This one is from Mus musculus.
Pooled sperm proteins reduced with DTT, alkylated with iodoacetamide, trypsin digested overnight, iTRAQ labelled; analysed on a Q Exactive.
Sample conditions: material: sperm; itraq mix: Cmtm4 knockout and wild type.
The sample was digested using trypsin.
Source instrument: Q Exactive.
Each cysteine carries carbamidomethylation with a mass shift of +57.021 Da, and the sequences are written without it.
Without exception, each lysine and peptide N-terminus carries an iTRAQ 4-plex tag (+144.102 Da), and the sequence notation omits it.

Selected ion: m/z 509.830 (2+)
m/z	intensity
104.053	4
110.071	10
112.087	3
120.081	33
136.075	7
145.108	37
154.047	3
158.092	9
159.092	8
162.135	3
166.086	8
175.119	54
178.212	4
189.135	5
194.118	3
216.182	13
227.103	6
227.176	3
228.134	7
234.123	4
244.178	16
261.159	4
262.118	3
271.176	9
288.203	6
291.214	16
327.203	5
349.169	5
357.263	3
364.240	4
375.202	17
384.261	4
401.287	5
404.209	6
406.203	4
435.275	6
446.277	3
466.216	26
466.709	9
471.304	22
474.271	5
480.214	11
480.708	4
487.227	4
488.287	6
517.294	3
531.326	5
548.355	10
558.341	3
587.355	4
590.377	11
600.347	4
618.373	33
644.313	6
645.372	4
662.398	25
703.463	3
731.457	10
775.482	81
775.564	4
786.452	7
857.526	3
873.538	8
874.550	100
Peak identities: y1 +R 175.119; y2 +I 288.203; y3 +L 401.287; y4 +F 548.355; y5 +N 662.398; y6 +L 775.482; b1 +V 244.178; b2 +L 357.263; b3 +N 471.304; b4 +F 618.373; b5 +L 731.457; y1-NH3 158.092; y2-NH3 271.176; y3-NH3 384.261; y4-NH3 531.326; y5-NH3 645.372; a1 216.182; a4 590.377; a5 703.463; internal LI 227.176; internal LN 228.134; internal NF-CO 234.123; internal FL 261.159; internal NF 262.118; internal LNF 375.202; internal LNFL 488.287; immonium R-NH3 112.087; immonium F 120.081; whole tag 145.108
Best hit: VLNFLIR
Est. probability: 80%
Not ruled out: VLNFLLR, 15%
Leucine and isoleucine cannot be told apart here.